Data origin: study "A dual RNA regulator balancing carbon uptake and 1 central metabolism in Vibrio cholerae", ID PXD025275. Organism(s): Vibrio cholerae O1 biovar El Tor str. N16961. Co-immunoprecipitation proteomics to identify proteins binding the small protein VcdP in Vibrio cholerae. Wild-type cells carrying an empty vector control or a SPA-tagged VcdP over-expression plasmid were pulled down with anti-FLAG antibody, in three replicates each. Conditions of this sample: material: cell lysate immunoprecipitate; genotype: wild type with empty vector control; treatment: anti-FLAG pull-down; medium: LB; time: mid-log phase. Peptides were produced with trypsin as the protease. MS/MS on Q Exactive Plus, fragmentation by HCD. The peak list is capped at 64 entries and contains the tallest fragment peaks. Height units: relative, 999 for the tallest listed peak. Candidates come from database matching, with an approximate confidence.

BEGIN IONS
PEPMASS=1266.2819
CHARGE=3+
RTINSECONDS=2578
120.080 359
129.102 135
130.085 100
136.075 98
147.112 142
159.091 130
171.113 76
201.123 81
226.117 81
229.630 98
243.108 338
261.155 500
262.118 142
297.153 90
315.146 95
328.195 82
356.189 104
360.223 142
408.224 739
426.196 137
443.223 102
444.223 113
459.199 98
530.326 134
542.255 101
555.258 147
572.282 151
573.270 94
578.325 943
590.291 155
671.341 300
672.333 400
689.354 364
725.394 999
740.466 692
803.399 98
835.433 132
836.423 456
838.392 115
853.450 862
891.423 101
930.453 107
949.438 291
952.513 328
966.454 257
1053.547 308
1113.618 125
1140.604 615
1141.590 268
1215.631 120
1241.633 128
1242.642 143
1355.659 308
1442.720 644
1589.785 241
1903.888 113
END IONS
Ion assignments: 147.112 y1, 261.155 y2, 408.224 y3, 578.325 y5, 725.394 y6, 853.450 y7, 952.513 y8, 1140.604 y10, 1241.633 y11, 1442.720 y13, 1589.785 y14, 243.108 b3, 356.189 b4, 443.223 b5, 590.291 b6, 689.354 b7, 803.399 b8, 966.454 b9, 129.102 y1-H2O, 130.085 y1-NH3, 836.423 y7-NH3, 426.196 b5-NH3, 572.282 b6-H2O, 573.270 b6-NH3, 671.341 b7-H2O, 672.333 b7-NH3, 949.438 b9-NH3, 328.195 a4, 171.113 LG internal, 201.123 LS internal, 262.118 NF internal, 120.080 Imm-F, 136.075 Imm-Y, 1242.642 y11 13C
Peptide: GANLSFVNYSEGNTLVDLGAANFSNTSTVQFGLFNK [0.99]
Elemental formula: C169H254N44O56
Monoisotopic mass: 3795.8380 Da
Cleavages seen: 18 of 35
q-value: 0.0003
Protein: PhaC PHA synthase (VC_2662, Q9KNR9)
Observed mass: 3795.824 Da
Residues whose order the peaks leave open: G1-N3, S10-N22, S24-N25, S27-T28, G32-L33